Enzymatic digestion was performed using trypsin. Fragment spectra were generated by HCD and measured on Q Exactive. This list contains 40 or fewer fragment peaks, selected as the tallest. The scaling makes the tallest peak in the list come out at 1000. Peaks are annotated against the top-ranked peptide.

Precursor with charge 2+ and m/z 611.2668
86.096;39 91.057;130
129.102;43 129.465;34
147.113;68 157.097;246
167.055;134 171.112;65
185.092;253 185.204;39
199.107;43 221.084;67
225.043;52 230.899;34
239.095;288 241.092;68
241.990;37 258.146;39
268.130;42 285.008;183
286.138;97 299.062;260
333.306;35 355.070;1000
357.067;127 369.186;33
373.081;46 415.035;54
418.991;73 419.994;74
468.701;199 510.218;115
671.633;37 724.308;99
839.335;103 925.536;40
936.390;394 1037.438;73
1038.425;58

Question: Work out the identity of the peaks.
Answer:
mz,ion
147.113,y1 +K
724.308,y6
839.335,y7 +D
936.390,y8 +P
468.701,y8^2+
1037.438,y9 +T
185.092,b2 +SP
286.138,b3 +T
129.102,y1-H2O
510.218,y9-H2O^2+
268.130,b3-H2O
157.097,a2
258.146,a3
86.096,immonium L/I

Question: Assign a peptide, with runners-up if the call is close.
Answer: SPTPDC(cam)C(cam)SGLK
Confidence: 99%

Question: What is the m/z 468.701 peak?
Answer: The identity of the m/z 468.701 peak is y8^2+: the last 8 residues (PDCCSGLK), charge 2+.